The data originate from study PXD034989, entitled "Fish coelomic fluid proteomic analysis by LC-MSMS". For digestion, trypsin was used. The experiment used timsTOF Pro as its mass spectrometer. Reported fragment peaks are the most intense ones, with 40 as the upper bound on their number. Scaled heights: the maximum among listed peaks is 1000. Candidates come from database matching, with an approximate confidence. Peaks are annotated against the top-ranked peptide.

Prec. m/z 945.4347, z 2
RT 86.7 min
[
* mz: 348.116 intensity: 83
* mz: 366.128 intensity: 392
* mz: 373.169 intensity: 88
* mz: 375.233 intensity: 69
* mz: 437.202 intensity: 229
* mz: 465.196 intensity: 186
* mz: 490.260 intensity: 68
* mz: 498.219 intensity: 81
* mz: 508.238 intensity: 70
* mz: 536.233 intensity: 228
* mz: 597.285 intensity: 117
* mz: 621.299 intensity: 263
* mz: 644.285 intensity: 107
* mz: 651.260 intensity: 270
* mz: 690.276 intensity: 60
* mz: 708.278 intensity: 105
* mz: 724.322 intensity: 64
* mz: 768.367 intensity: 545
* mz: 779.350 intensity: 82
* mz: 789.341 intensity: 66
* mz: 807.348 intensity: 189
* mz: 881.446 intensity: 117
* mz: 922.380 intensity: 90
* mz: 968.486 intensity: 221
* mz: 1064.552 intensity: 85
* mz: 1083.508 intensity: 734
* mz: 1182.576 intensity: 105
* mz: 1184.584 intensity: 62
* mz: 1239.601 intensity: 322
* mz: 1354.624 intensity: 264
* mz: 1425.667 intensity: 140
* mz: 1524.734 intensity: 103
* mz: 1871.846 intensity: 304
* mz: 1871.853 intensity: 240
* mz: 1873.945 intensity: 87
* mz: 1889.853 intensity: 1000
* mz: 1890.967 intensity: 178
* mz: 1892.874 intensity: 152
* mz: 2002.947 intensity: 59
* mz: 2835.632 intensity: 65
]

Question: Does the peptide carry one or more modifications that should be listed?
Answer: Negative.

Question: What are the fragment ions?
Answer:
- y3 +SLR, 375.233
- y4 +D, 490.260
- y5 +M, 621.299
- y6 +F, 768.367
- y7 +I, 881.446
- y8 +S, 968.486
- y9 +D, 1083.508
- y10 +V, 1182.576
- y11 +G, 1239.601
- y12 +D, 1354.624
- y13 +A, 1425.667
- y14 +V, 1524.734
- b3 +YSD, 366.128
- b4 +V, 465.196
- b5 +A, 536.233
- b6 +D, 651.260
- b7 +G, 708.278
- b8 +V, 807.348
- b9 +D, 922.380
- b3-H2O, 348.116
- b7-H2O, 690.276
- b8-H2O, 789.341
- a4, 437.202
- a5, 508.238
- a8, 779.350
- prec, 1889.853
- int. SDVA, 373.169

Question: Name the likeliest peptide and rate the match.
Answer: YSDVADGVDSIFMDSLR - 0.99

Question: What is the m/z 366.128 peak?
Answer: The peak at m/z 366.128 is the ion b3, which here means the first 3 residues (YSD), charge 1+.

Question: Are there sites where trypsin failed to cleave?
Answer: Zero.